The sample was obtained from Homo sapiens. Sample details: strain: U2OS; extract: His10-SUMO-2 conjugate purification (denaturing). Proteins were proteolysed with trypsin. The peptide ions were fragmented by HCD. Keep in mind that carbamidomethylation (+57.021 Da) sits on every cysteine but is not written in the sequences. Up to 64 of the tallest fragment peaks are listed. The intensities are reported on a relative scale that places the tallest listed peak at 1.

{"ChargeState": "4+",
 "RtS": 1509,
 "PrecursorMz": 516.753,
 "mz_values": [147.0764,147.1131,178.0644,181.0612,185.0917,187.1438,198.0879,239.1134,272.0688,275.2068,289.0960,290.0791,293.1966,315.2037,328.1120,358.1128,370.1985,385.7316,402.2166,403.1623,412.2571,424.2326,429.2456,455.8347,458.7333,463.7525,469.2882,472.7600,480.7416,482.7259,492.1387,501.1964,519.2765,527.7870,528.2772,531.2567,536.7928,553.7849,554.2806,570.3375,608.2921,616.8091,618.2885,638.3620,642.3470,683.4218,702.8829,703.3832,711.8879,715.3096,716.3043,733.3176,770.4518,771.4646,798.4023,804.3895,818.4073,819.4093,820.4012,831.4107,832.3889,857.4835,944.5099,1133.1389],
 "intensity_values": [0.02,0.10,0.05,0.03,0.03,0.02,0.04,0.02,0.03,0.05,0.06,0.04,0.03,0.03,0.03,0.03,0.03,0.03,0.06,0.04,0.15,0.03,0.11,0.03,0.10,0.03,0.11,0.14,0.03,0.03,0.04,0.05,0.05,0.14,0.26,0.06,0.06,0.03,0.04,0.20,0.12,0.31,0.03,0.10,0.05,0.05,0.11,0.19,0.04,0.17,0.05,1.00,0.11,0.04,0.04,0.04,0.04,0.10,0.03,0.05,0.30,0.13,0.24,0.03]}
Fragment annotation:
147.1131 y1
275.2068 y2
469.2882 y4
570.3375 y5
683.4218 y6
770.4518 y7
385.7316 y7++
857.4835 y8
429.2456 y8++
944.5099 y9
472.7600 y9++
536.7928 y10++
616.8091 y11++
402.2166 b3
531.2567 b4
618.2885 b5
733.3176 b6
832.3889 b7
463.7525 y9-H2O++
527.7870 y10-H2O++
528.2772 y10-NH3++
608.2921 y11-NH3++
715.3096 b6-H2O
716.3043 b6-NH3
804.3895 a7
272.0688 internal-CE-H2O
289.0960 internal-CQ
290.0791 internal-CE
403.1623 internal-LCE
424.2326 internal-TGHK
492.1387 internal-CESD
Match: KLCESDVCQSSSLTGHKK, 0.99
Mods: only the fixed ones
Formula: C83H142N26O31S2
Matched intensity: 71%
Bond coverage: 14 of 17
Measured neutral mass: 2062.983 Da